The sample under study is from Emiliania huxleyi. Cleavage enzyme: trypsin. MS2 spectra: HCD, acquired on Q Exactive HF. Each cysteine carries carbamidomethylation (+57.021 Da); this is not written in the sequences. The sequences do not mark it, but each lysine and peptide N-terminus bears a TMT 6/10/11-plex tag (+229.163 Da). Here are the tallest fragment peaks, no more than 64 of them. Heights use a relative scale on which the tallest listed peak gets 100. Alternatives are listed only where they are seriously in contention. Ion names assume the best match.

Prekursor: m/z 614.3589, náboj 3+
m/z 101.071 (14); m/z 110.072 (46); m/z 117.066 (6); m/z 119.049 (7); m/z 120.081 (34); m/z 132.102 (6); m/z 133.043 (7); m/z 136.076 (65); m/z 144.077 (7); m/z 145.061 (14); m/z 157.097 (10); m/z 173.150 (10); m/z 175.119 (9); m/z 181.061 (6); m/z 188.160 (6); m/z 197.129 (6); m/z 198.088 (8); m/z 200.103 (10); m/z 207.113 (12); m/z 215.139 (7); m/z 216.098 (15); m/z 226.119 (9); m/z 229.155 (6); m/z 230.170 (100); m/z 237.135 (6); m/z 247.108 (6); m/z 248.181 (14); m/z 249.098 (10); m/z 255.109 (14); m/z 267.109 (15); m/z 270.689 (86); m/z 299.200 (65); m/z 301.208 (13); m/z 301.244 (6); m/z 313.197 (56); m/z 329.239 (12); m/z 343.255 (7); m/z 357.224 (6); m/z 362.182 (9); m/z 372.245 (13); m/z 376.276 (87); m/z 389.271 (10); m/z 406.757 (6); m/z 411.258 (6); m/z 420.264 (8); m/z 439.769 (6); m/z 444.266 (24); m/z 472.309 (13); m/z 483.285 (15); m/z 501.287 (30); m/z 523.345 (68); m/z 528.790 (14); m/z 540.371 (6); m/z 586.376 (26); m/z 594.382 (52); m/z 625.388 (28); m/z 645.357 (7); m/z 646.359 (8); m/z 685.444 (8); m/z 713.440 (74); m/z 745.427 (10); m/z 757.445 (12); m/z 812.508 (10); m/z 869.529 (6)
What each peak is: 101.071 immonium Q, 120.081 immonium F, 136.076 immonium Y, 230.170 whole tag, 301.244 a1, 329.239 b1, 376.276 y1, 444.266 b2, 501.287 b3, 523.345 y2, 594.382 y3, 685.444 a5, 713.440 b5, 757.445 y4, 812.508 b6, 869.529 b7
Sequences that fit:
#1 VDGLVVGSQYAFK (prob. 0.99)
Modified residues: only the fixed ones; Formula: C80[13C]8H139N17[15N]2O23; Intensity explained: 47%; Measured neutral mass: 1840.055 Da; Residues whose order the peaks leave open: L4-V5, S8-Q9